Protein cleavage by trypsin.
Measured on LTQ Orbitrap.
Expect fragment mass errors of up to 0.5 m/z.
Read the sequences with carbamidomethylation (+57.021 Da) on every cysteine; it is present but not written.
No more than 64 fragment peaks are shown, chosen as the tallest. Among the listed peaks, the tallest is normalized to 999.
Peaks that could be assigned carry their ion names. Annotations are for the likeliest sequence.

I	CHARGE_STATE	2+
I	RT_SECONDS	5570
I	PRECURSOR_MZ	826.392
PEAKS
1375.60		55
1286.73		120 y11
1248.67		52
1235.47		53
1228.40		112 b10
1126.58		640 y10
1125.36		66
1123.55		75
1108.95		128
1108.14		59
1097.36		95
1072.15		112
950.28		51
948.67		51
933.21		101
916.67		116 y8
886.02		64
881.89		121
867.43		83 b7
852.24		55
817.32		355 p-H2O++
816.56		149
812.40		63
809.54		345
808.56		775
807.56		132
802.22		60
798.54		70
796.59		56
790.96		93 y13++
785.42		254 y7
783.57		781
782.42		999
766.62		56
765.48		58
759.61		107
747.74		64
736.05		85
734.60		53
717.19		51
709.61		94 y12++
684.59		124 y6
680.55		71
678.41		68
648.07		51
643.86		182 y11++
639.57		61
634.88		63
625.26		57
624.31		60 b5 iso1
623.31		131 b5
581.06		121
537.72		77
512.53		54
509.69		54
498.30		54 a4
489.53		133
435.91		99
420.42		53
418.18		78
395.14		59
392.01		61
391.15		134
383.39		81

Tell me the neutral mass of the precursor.
Neutral mass: 1650.769 Da; formula: (m/z − 1.00728) × 2.

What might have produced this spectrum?
AYMCPLMTFIEGGR(+6) - almost certain

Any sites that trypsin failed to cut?
None were missed.

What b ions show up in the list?
b5, b7 and b10.

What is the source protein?
SEC24 homolog C, COPII coat complex component (Sec24c, G3X972), residues 432 to 445.